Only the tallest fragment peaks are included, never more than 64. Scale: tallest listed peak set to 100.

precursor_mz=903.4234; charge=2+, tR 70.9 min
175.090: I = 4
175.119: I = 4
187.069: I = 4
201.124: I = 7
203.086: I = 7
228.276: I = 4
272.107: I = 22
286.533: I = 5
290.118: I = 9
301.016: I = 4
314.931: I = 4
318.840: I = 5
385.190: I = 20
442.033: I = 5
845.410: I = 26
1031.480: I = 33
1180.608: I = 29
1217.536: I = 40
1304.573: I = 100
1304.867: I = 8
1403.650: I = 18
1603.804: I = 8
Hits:
1. AMSLVSGEGEGEQNEIR (99%)
PTMs: none
Calculated monoisotopic mass: 1804.8261 Da
Precursor mass error: +3.4 ppm
Share of listed intensity explained: 79%
Bond coverage: 8 of 16
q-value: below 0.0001
Protein's organism: Mus musculus
Order not fixed by the main ion series: A1-M2, G7-E8, G9-E10, G11-I16
Labelled peaks: y1 (175.119), y7 (845.410), y9 (1031.480), y11 (1217.536), y12 (1304.573), y13 (1403.650), b2 (203.086), b3 (290.118), b3-H2O (272.107), b4-H2O (385.190), a2 (175.090), SL internal (201.124)

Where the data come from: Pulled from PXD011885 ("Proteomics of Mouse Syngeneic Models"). The sample is from Mus musculus. Conditions of this sample: strain: LLCsr; tumor type: lung cancer; extract: membrane-enriched fraction. The digestion used trypsin. MS2 spectra: HCD, acquired on Q Exactive.